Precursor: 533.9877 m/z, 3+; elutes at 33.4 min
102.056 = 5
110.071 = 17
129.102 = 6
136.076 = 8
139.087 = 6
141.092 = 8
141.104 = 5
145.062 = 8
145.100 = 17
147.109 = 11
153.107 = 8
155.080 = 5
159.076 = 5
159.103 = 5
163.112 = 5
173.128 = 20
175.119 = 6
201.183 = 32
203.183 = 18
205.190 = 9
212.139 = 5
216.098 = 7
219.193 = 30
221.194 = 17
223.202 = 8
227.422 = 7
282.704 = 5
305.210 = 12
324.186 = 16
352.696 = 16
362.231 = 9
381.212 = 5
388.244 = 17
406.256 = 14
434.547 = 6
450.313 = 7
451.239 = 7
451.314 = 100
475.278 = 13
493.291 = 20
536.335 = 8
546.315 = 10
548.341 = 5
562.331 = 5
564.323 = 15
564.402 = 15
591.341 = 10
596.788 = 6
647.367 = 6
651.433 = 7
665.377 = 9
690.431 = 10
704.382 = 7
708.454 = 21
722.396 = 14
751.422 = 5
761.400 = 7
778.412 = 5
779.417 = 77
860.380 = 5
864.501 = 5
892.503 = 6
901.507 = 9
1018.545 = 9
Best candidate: (itraq8)-TSATGGLGSIK(itraq8) (99%)
Modifications: an iTRAQ 8-plex tag on the N-terminus and an iTRAQ 8-plex tag on K11
Elemental formula: C55[13C]14H122N18[15N]2O22
Error: -2.5 ppm
Intensity explained: 51%
Observed mass: 1598.941 Da
Order taken from the database: none
Peak annotations:
145.062	internal GS
159.076	internal SA
216.098	internal TGG
282.704	y2^2+
305.210	intact tag
406.256	b1
451.314	y1
475.278	b2-H2O
493.291	b2
536.335	a3
546.315	b3-H2O
564.323	b3
564.402	y2
647.367	b4-H2O
651.433	y3
665.377	b4
704.382	b5-H2O
708.454	y4
722.396	b5
751.422	a6
761.400	b6-H2O
779.417	b6
864.501	a7
892.503	b7
1018.545	b9-H2O

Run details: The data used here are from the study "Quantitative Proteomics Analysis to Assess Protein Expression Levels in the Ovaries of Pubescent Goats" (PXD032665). Sample origin: Capra hircus. Sample details: strain: Anhui white goat; material: ovary; itraq mix: prepubertal and pubertal ovaries. Protein digestion was performed with trypsin. What were the spectra measured on? Q Exactive HF.